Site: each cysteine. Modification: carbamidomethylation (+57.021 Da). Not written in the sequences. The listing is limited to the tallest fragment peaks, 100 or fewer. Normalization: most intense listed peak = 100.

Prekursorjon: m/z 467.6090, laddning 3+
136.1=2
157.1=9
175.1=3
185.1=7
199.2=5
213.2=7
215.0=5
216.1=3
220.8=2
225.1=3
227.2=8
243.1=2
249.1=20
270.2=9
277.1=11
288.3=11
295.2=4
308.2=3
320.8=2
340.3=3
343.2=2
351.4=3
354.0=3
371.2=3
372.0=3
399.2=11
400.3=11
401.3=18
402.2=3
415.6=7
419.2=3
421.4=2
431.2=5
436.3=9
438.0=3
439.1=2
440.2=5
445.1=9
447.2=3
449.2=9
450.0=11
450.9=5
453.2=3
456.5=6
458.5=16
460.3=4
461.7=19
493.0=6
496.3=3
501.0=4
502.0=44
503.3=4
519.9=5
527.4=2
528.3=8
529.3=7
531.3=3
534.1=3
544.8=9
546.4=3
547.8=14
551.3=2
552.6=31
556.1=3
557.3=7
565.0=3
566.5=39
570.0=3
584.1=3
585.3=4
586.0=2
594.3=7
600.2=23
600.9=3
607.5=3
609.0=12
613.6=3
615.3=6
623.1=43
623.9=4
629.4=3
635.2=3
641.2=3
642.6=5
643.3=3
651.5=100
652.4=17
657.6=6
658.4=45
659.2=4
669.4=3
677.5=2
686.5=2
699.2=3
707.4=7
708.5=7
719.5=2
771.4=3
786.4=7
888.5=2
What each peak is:
y1 +R: 175.1
y2 +L: 288.3
y3 +I: 401.3
y9 2+: 502.0
y10 2+ +E: 566.5
y11 2+ +L: 623.1
y12 2+ +G: 651.5
b2 +VG: 157.1
b3 +L: 270.2
b4 +E: 399.2
b7 +GSD: 658.4
b8 +K: 786.4
parent-H2O 3+: 461.7
y3 13C: 402.2
b7 13C: 659.2
Putative peptide: VGLEGSDKLTILR
ID confidence: 0.99
Competing matches: -
Mods: none
Chemical formula: C61H109N17O20
Bonds covered: 9 of 12
Measured neutral mass: 1399.805 Da
Cleavage: one end was not made by the enzyme
Stretches of unproven order: G5-D7, L9-T10

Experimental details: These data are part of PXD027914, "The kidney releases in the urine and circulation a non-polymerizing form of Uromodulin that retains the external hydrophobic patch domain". The biological material was derived from Homo sapiens. Conditions of this sample: method: Orbitrap Fusion Lumos, trypsin digest, CID. The protein sample was treated with trypsin for digestion. Fragmentation was done with CID. Low-resolution MS/MS; allow 0.5 m/z on fragment masses.